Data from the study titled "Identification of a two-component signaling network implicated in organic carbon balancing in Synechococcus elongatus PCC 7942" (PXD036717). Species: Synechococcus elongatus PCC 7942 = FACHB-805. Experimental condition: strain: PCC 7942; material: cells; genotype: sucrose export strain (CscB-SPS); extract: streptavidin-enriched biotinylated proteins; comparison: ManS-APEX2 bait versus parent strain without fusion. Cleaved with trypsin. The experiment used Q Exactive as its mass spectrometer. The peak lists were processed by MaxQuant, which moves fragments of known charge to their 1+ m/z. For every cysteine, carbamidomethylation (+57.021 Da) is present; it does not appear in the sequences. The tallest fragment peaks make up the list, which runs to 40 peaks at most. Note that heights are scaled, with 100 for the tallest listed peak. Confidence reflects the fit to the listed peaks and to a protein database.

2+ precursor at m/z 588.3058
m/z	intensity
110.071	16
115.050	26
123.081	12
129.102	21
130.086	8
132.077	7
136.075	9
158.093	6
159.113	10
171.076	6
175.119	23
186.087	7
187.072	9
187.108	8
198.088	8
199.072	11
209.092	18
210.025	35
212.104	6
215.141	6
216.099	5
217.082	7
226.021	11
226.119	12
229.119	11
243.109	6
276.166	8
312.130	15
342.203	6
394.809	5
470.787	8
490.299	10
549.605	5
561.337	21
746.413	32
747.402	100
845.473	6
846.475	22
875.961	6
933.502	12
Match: GGQSVGQ(+0.98)ATLTR [highly likely]
Modified residues: deamidation on Q7
Mass error: +2.4 ppm
Share of listed intensity explained: 54%
Bond coverage: 8 of 11
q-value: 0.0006
Protein match: Cytochrome b6 (petB, Q54711)
Fragment matches: y7 at 747.402, b2 at 115.050, y1 at 175.119, y8 at 846.475, y5 at 561.337, b4-18 at 312.130, y9 at 933.502, int SV-28 at 159.113, y4 at 490.299, int GQ(+0.98) at 187.072, y2 at 276.166, int QS-18 at 198.088, int SV at 187.108, int GQ at 186.087, b3 at 243.109, int TL at 215.141, y1-17 at 158.093, int QS at 216.099